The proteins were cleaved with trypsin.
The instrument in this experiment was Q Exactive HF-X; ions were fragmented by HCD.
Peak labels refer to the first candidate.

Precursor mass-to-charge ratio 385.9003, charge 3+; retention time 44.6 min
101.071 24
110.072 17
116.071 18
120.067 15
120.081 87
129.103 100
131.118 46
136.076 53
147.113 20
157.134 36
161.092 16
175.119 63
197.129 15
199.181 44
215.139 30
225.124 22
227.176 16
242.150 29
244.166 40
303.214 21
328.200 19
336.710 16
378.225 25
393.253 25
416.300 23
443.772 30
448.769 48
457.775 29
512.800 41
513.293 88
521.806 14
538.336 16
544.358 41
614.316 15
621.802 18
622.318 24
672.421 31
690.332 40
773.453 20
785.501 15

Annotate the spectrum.
imm Q at 101.07; y1 at 175.12; b2-NH3 at 225.12; b2 at 242.15; y2 at 303.21; y5-NH3++ at 328.20; y5++ at 336.71; y6++ at 393.25; y3 at 416.30; y7-H2O++ at 448.77; y7++ at 457.78; y8-H2O++ at 512.80; y8-NH3++ at 513.29; y8++ at 521.81; y4 at 544.36; y5 at 672.42; y6 at 785.50

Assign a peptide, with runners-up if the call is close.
{"LQELQQLKR": "firm, 99%"}

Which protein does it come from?
Interferon-induced 35 kDa protein homolog (Ifi35, Q9D8C4), residues 23 to 31.